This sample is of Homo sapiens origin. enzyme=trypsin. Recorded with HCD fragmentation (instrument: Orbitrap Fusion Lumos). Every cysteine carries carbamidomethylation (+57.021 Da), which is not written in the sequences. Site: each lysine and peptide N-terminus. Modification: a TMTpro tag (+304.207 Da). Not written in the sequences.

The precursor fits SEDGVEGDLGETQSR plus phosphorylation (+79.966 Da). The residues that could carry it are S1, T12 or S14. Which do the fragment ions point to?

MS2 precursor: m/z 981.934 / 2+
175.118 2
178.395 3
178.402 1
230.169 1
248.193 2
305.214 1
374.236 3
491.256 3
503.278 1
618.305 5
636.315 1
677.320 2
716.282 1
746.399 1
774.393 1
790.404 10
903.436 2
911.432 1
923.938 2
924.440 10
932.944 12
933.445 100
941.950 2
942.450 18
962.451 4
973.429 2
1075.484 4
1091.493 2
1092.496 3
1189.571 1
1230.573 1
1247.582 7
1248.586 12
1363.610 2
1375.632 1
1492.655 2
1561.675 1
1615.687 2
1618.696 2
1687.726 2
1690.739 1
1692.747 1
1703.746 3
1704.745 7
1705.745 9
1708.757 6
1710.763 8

y7+ at 790.404, y9+ at 962.451 and y12+ at 1247.582 will fit S1 but will not fit T12. The ions y7+ at 790.404, y9+ at 962.451 and y12+ at 1247.582 fit S1 and not S14. The site is S1, and the peptide is written S(ph)EDGVEGDLGETQSR.

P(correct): 99%
Peak assignments: 175.118 = y1+; 491.256 = y4+; 677.320 = y6+; 790.404 = y7+; 962.451 = y9+; 1091.493 = y10+; 1247.582 = y12+; 716.282 = b3+; 503.278 = b2-H3PO4+; 618.305 = b3-H3PO4+; 774.393 = b5-H3PO4+; 903.436 = b6-H3PO4+; 1075.484 = b8-H3PO4+; 932.944 = precursor-H3PO4++; 305.214 = whole tag